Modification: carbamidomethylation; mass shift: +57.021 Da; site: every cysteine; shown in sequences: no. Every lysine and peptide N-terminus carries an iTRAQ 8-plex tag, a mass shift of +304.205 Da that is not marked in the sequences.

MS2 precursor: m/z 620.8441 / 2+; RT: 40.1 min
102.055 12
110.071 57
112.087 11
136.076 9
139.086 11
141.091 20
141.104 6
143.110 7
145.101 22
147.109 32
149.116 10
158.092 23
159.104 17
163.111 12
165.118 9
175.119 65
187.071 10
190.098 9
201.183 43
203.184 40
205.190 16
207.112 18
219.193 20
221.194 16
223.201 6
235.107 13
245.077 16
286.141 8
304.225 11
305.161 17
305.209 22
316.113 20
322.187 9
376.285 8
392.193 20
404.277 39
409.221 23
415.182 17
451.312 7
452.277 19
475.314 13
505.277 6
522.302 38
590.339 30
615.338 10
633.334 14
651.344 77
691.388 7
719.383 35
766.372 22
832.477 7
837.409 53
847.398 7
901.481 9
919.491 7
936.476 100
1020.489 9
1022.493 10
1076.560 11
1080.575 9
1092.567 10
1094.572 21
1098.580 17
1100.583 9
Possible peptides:
  VADEISFR (0.99)
PTMs: only the fixed ones | Molecular formula: C48[13C]7H89N14[15N]O17 | Calculated monoisotopic mass: 1239.6766 Da | Matched intensity: 50% | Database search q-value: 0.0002 | Order not fixed by the main ion series: none
Interpreted peaks:
102.055 12 E immonium
110.071 57 ?
112.087 11 R-NH3 immonium
136.076 9 ?
139.086 11 ?
141.091 20 ?
141.104 6 ?
143.110 7 ?
145.101 22 ?
147.109 32 ?
149.116 10 ?
158.092 23 y(1)-NH3
159.104 17 ?
163.111 12 ?
165.118 9 ?
175.119 65 y(1)
187.071 10 internal AD
190.098 9 ?
201.183 43 ?
203.184 40 ?
205.190 16 ?
207.112 18 internal SF-CO
219.193 20 ?
221.194 16 ?
223.201 6 ?
235.107 13 internal SF
245.077 16 internal DE
286.141 8 ?
304.225 11 ?
305.161 17 y(2)-NH3
305.209 22 intact tag
316.113 20 internal ADE
322.187 9 y(2)
376.285 8 a(1)
392.193 20 y(3)-NH3
404.277 39 b(1)
409.221 23 y(3)
415.182 17 ?
451.312 7 ?
452.277 19 ?
475.314 13 b(2)
505.277 6 y(4)-NH3
522.302 38 y(4)
590.339 30 b(3)
615.338 10 ?
633.334 14 y(5)-H2O
651.344 77 y(5)
691.388 7 a(4)
719.383 35 b(4)
766.372 22 y(6)
832.477 7 b(5)
837.409 53 y(7)
847.398 7 ?
901.481 9 b(6)-H2O
919.491 7 b(6)
936.476 100 ?
1020.489 9 ?
1022.493 10 ?
1076.560 11 ?
1080.575 9 ?
1092.567 10 ?
1094.572 21 ?
1098.580 17 ?
1100.583 9 ?

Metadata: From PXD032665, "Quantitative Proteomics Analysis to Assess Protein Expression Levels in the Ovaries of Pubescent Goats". Sample species: Capra hircus. Experimental condition: strain: Anhui white goat; material: ovary; itraq mix: prepubertal and pubertal ovaries. Enzyme used for proteolysis: trypsin. MS/MS acquired on Q Exactive HF.